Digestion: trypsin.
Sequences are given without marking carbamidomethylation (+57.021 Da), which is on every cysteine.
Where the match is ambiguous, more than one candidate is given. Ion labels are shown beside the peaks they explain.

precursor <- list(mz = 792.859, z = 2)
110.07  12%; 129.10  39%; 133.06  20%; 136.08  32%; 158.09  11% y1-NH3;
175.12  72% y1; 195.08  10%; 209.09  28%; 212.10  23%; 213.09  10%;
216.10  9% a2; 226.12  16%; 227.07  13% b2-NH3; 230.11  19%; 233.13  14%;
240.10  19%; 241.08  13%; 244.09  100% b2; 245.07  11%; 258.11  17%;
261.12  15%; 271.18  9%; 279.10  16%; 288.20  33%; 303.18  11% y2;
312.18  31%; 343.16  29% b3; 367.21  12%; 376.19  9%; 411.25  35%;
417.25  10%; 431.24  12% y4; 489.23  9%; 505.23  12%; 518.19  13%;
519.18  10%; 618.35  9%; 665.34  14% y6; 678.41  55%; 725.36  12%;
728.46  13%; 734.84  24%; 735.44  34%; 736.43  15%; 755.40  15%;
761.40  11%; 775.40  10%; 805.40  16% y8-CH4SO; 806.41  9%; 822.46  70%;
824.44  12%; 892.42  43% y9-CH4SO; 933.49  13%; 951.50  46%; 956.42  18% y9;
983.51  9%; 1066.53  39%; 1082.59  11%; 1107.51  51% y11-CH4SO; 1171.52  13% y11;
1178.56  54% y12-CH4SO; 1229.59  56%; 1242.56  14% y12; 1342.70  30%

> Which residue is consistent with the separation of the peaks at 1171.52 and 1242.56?
The step is 71.04; alanine (A) has residue mass 71.04 and matches it.

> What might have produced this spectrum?
DQVASQSGM[+15.9949]SFGAQR, 99%
Probable co-eluting peptide: NKPYVEVHVGSEVK [z=2] - y6 618.35, y7 755.40, y9 983.51, y10 1082.59, y12 1342.70